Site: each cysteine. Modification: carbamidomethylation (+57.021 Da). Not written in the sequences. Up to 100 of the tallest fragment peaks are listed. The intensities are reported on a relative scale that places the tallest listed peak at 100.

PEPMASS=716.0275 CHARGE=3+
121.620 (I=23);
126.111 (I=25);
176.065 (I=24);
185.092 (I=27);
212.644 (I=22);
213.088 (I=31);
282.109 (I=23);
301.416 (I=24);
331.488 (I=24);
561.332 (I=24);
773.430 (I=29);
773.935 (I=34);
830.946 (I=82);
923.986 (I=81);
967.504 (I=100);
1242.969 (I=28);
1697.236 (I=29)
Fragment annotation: [(561.332, "y5"), (773.430, "y13²⁺"), (830.946, "y14²⁺ +D"), (923.986, "y15²⁺ +W"), (967.504, "y16²⁺ +S"), (213.088, "b2 +DP"), (282.109, "b3-H2O"), (185.092, "a2"), (773.935, "y13²⁺+i")]
Assignment: DPSWDCQTRINVLTTRLA
Match probability: 0.90
Lower-ranked matches: none close
Modifications: only the fixed ones
Chemical formula: C91H148N28O30S
Bonds covered: 5 of 17
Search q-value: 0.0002
Taxon: Trichoplusia ni

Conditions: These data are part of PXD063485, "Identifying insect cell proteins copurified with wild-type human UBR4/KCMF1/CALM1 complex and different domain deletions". Organism: Trichoplusia ni. Experimental condition: strain: High Five cells; material: purified recombinant human UBR4/KCMF1/CALM1 complex with copurified insect proteins; extract: HisTrap affinity and size-exclusion purification. The protease used was Asp-N. Fragmentation: HCD; instrument: Orbitrap Exploris 480.